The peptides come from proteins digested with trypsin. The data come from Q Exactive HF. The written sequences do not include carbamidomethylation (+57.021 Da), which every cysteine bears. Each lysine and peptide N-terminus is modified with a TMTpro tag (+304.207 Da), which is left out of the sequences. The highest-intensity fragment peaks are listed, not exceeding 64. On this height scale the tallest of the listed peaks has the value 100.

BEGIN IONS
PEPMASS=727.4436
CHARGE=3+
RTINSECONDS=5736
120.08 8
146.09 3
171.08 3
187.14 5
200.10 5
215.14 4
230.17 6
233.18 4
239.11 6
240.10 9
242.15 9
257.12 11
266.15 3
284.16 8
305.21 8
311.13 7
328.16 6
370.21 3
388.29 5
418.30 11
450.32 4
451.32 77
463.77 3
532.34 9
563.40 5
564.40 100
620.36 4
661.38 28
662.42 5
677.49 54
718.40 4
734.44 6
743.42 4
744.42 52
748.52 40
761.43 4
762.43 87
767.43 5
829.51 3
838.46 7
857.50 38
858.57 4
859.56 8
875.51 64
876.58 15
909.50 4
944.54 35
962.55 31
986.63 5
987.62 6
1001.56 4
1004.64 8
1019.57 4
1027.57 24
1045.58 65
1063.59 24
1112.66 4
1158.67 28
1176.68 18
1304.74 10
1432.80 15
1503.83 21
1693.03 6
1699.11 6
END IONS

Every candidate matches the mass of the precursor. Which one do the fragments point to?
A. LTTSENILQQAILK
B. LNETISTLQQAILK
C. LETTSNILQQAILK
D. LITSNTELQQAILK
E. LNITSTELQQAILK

(B)

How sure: 0.99
Matched peaks: 564.40: y2, 762.43: b4, 451.32: y1, 1045.58: b7-H2O, 875.51: b5, 677.49: y3, 744.42: b4-H2O, 748.52: y4, 857.50: b5-H2O, 944.54: b6-H2O, 962.55: b6, 661.38: b3, 1158.67: b8-H2O, 1063.59: b7, 1503.83: b11, 1176.68: b8, 1432.80: b10, 876.58: y5, 257.12: int. QQ, 418.30: b1, 1304.74: b9, 242.15: int. LQ, 532.34: b2, 305.21: whole tag, 1004.64: y6, 859.56: y5-NH3, 734.44: a4, 328.16: int. QQA, 987.62: y6-NH3, 200.10: int. QA, 187.14: int. TI-CO, 215.14: int. TI, 370.21: int. LQQ